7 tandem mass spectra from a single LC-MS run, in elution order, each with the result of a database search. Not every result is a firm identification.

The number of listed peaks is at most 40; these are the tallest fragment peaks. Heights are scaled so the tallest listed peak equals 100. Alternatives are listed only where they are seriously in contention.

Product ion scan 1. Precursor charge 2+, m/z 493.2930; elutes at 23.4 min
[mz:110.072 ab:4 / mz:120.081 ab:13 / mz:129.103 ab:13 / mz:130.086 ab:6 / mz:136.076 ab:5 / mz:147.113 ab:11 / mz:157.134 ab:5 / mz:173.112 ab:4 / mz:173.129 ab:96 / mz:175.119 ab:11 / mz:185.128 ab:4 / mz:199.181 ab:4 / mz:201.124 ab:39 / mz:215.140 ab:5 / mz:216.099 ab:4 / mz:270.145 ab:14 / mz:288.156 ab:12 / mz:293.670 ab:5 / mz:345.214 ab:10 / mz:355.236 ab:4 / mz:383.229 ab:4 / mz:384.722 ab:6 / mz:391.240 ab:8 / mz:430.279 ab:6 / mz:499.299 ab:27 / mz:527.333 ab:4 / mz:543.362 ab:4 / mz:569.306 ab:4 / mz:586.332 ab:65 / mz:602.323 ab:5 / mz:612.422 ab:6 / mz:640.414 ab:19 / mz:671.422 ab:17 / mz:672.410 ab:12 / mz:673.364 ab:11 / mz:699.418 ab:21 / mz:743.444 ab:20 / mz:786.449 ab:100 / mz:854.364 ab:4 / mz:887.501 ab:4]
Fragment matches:
mz,ion
671.42,y7
175.12,y1
430.28,y4
543.36,y5
Top hit: VSQGAIAALR
Confidence: 75%
Close rivals: n/a

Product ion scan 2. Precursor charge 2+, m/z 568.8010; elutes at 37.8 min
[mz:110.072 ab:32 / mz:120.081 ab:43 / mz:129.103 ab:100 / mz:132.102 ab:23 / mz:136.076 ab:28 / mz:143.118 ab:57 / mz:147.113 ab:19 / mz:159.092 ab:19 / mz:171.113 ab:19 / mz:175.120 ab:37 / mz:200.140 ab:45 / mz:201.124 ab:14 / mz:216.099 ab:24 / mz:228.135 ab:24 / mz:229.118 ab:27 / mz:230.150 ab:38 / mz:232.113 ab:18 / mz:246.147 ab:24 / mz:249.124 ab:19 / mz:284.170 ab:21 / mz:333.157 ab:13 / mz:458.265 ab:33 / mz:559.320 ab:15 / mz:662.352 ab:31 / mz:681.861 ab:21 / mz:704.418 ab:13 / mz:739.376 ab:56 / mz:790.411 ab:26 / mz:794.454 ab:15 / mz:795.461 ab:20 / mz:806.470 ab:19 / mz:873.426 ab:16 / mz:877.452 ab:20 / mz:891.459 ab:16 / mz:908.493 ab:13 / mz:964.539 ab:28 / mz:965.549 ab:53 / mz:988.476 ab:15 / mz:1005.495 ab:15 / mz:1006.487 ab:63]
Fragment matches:
mz,ion
120.08,immonium F
230.15,b2
458.27,b4
662.35,b6
229.12,y2-NH3
790.41,b7
246.15,y2
228.14,y2-H2O
132.10,y1
891.46,b8
1005.50,b9
988.48,b9-NH3
333.16,internal GFQ
Top hit: TKVEGFQTNI
Confidence: 99%
Close rivals: n/a

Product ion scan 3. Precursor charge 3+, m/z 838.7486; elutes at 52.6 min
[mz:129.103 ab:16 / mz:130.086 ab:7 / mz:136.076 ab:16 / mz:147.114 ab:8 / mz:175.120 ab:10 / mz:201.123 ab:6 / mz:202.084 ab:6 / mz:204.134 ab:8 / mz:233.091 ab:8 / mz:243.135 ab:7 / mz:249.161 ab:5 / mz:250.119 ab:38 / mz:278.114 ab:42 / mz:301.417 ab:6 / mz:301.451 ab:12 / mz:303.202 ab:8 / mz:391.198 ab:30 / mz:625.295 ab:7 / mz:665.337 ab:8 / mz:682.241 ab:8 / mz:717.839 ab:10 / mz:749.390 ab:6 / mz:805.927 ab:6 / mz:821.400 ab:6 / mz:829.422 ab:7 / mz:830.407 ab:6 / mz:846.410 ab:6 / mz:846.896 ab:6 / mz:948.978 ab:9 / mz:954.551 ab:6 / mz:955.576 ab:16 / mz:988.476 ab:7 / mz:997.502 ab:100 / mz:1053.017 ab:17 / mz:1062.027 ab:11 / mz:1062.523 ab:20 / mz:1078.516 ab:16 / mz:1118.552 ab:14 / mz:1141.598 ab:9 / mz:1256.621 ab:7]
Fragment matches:
mz,ion
997.50,y20^2
278.11,b2
250.12,a2
391.20,b3
1062.52,y21^2 13C
1053.02,y21-H2O^2
136.08,immonium Y
129.10,y1-H2O
1118.55,y22^2
1062.03,y21^2
948.98,y19^2
1141.60,y12
303.20,y3
147.11,y1
204.13,y2
625.30,internal PGNDLQ
243.14,internal IE
130.09,y1-NH3
1256.62,y13
749.39,y15^2
805.93,y16^2
Top hit: NYIEPGNDLQLDEDRGPAGGVVGK with an M+1 precursor
Confidence: 90%
Close rivals: n/a

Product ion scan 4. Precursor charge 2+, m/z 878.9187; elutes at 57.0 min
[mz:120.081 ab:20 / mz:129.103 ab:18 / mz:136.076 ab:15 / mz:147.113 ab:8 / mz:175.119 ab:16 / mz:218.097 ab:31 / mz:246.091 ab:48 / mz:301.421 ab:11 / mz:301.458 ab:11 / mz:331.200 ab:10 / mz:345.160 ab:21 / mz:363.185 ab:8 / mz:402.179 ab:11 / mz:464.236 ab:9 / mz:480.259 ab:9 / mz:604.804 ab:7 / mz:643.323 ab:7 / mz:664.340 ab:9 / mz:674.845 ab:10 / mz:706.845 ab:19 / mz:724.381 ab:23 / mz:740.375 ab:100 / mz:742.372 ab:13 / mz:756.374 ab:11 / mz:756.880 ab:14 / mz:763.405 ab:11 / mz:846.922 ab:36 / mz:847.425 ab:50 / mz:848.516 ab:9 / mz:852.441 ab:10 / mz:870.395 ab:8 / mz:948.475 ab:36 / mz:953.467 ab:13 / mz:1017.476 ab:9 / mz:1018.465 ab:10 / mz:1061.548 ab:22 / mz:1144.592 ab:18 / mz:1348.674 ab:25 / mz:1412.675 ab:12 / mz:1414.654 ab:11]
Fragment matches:
mz,ion
740.38,y6
847.43,precursor-CH4SO^2 13C
246.09,b2
948.48,y8
846.92,precursor-CH4SO^2
218.10,a2
1348.67,y12-CH4SO
724.38,y13-CH4SO^2
1061.55,y9
345.16,b3
120.08,immonium F
706.85,y12^2
1144.59,y10-CH4SO
175.12,y1
136.08,immonium Y
756.88,y13^2 13C
953.47,b9-CH4SO
1412.68,y12
756.37,y13^2
402.18,b4
674.85,y12-CH4SO^2
480.26,y4
1017.48,b9
870.40,precursor-NH3^2
604.80,y10^2
643.32,y5
Top hit: [+43.0058]-MAVGFM[+15.9949]LAHPYGFTR
Confidence: 85%
Close rivals: n/a

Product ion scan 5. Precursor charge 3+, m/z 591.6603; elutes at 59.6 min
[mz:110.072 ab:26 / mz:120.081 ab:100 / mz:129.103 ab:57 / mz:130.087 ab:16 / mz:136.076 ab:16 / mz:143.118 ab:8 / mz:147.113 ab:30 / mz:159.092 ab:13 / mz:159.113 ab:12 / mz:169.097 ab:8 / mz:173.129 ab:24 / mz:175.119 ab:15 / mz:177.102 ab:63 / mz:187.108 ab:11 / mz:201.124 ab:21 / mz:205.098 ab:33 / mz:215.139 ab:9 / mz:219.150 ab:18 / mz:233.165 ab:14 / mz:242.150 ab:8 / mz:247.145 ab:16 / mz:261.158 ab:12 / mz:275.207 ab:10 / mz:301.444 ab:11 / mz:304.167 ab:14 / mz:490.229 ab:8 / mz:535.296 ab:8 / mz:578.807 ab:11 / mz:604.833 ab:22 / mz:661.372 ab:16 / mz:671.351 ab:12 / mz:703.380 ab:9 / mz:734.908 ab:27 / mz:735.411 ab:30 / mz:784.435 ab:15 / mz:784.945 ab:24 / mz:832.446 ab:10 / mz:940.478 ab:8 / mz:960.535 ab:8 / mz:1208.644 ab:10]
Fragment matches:
mz,ion
120.08,immonium F
177.10,a2
129.10,y1-H2O
205.10,b2
147.11,y1
735.41,y12^2 13C
734.91,y12^2
604.83,y10^2
219.15,internal FV-CO
247.15,internal FV
661.37,y11^2
130.09,y1-NH3
784.44,y13^2
233.17,internal FI-CO
304.17,b3
261.16,internal FI
1208.64,y10
275.21,y2
832.45,y7
215.14,internal IT
535.30,b9^2
960.54,y8
Top hit: GFVFITFKEEEAVKK with an M+1 precursor
Confidence: 99%
Close rivals: n/a

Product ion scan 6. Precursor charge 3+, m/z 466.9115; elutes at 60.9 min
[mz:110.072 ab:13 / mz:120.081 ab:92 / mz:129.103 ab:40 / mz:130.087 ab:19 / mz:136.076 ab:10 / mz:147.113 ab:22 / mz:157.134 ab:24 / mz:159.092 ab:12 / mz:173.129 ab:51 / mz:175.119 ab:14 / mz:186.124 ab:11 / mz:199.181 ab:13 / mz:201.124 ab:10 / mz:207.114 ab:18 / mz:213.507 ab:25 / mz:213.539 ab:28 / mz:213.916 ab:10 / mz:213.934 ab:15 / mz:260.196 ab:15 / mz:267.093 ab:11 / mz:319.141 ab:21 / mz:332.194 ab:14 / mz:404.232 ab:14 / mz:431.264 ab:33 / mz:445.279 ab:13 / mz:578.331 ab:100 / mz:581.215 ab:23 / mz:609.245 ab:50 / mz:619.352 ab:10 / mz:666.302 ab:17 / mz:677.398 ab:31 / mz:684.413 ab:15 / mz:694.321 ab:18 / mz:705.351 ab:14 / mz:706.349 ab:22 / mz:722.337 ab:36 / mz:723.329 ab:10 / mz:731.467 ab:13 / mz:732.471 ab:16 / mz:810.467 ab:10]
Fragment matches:
mz,ion
578.33,y5
120.08,immonium F
609.25,b6
129.10,y1-H2O
722.34,b7
431.26,y4
677.40,y6
147.11,y1
319.14,internal FGN
130.09,y1-NH3
260.20,y2
110.07,immonium H
267.09,b2-H2O
Top hit: M[+15.9949]HGIN[-17.0265]GLVFGNLK
Confidence: 70%
Close rivals: n/a

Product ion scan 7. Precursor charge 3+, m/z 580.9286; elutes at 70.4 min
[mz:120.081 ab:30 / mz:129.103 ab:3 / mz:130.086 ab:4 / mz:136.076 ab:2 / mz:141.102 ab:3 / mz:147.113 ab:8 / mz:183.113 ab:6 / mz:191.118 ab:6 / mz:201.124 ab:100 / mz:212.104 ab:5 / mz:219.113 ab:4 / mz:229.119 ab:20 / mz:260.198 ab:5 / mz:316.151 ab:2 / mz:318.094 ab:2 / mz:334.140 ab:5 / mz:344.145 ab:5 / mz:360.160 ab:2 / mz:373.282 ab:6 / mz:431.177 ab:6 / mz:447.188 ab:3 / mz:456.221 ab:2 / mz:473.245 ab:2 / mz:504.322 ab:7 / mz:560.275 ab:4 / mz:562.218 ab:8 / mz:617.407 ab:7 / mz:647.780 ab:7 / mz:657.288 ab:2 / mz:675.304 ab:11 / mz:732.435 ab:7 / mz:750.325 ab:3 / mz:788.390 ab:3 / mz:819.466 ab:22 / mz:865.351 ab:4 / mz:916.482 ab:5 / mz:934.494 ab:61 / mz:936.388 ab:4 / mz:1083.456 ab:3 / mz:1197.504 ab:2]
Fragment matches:
mz,ion
120.08,immonium F
147.11,y1
647.78,y10^2
191.12,a2
334.14,b3
936.39,y7
219.11,b2
865.35,y6
130.09,y1-NH3
129.10,y1-H2O
1083.46,y8
750.33,y5
136.08,immonium Y
456.22,y3
1197.50,y9
Top hit: FADLPNFADYMH[+57.0215]DK
Confidence: 50%
Close rivals: FADLPNFADYMHD[+57.0215]K 25%

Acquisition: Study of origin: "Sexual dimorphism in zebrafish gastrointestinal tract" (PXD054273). Sample origin: Danio rerio. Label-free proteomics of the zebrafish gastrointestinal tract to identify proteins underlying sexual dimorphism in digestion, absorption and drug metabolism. Sample conditions: material: gastrointestinal tract. The sample was digested using trypsin. Peptides were fragmented with HCD and the spectra were recorded on Q Exactive HF.